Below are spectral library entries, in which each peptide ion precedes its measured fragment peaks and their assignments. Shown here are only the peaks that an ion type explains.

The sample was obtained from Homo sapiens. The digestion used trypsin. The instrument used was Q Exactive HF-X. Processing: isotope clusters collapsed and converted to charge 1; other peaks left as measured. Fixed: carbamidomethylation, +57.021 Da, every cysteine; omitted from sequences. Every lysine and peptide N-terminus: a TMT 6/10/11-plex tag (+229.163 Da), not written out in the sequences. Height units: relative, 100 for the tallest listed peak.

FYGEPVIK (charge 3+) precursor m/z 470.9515
(102.055, 11) [imm(E)]
(120.081, 5) [imm(F)]
(136.076, 9) [imm(Y)]
(169.134, 33) [internal PV-CO]
(187.072, 4) [internal GE]
(197.129, 11) [internal PV]
(230.171, 50) [whole tag]
(349.245, 10) [a1]
(376.277, 96) [y1]
(377.240, 29) [b1]
(489.361, 100) [y2]
(512.309, 9) [a2]
(540.304, 22) [b2]
(588.430, 18) [y3]
(597.325, 41) [b3]
(685.484, 7) [y4]
(698.373, 33) [a4]
(726.368, 74) [b4]
(823.421, 5) [b5]
Certainty: 0.99